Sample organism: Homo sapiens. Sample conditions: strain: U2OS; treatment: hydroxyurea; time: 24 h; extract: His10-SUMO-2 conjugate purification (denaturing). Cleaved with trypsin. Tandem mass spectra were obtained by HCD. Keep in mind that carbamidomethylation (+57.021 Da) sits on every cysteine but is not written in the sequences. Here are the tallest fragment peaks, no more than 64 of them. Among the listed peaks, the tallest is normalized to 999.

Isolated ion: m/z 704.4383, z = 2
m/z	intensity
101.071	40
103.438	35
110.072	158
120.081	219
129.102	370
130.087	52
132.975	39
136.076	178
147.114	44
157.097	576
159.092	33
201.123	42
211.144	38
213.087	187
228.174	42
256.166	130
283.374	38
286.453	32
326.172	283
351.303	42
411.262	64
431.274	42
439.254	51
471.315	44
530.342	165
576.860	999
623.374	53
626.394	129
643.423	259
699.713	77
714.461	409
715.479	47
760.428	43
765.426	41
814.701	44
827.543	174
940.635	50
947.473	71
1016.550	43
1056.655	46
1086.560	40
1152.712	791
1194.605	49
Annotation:
  147.114 y1
  431.274 y3
  530.342 y4
  643.423 y5
  714.461 y6
  827.543 y7
  940.635 y8
  1152.712 y10
  576.860 y10 2+
  626.394 y11 2+
  157.097 b1
  256.166 b2
  130.087 y1-NH3
  129.102 a1
  228.174 a2
  213.087 internal PD
  326.172 internal PDL
  439.254 internal PDLL
  623.374 internal PDLLAI
  101.071 Imm-Q
ID: [Carbamyl]-LVPDLLAIVQRK
Certainty: 0.99
Chemical formula: C64H114N18O17; Mass error: +0.8 ppm; Share of listed intensity explained: 77%; Bond coverage: 9 of 11; Protein match: HEAT repeat-containing protein 1 (HEATR1, Q9H583); Order not shown by the fragments: P3-D4, Q10-R11